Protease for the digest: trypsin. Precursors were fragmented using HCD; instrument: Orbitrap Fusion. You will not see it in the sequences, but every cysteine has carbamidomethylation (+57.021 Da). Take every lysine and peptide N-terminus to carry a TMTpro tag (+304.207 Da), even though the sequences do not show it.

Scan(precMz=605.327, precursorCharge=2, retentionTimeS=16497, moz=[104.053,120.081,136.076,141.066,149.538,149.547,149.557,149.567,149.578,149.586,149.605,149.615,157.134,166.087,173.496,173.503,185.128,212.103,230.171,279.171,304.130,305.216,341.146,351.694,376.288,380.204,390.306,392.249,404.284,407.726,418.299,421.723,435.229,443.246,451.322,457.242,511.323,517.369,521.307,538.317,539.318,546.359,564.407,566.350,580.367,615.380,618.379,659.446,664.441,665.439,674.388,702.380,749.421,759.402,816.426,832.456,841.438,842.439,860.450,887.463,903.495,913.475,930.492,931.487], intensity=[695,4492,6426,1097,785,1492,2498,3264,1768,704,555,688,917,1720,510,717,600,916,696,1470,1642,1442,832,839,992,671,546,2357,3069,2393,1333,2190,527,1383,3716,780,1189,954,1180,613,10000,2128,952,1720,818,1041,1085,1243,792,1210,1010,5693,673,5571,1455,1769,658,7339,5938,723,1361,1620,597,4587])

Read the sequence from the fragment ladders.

Given a precursor m/z of 605.327 and a charge of 2+, the neutral mass equals 1208.639 Da.

b series, N-terminal residue first, counted from a proton (1.007):
b1 392.249: +391.242 = S with the terminal +304.21
b2 539.318: +147.069 = F
b3 702.380: +163.062 = Y
b4 759.402: +57.022 = G
b5 860.450: +101.048 = T
b6 931.487: +71.037 = A
Difference between MH+ less water and the last b ion: 260.15 = a gap that could be F + L/I

So far the sequence reads SFYGTA{260.15}, with masses in place of the unread parts.

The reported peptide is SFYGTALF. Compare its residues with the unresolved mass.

260.15 Da is LF, whose residues add up to 260.152.
Total: 1208.640 Da calculated, 1208.639 Da from the precursor.

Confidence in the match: 0.99
Annotation:
y1 166.087
y2 279.171
b1 392.249
b2 539.318
b3 702.380
b4 759.402
b5 860.450
b6 931.487
b2-18 521.307
b5-18 842.439
b6-18 913.475
a2 511.323
a3 674.388
a5 832.456
a6 903.495
int AL-28 157.134
int AL 185.128
Imm-F 120.081
Imm-Y 136.076
whole tag 305.216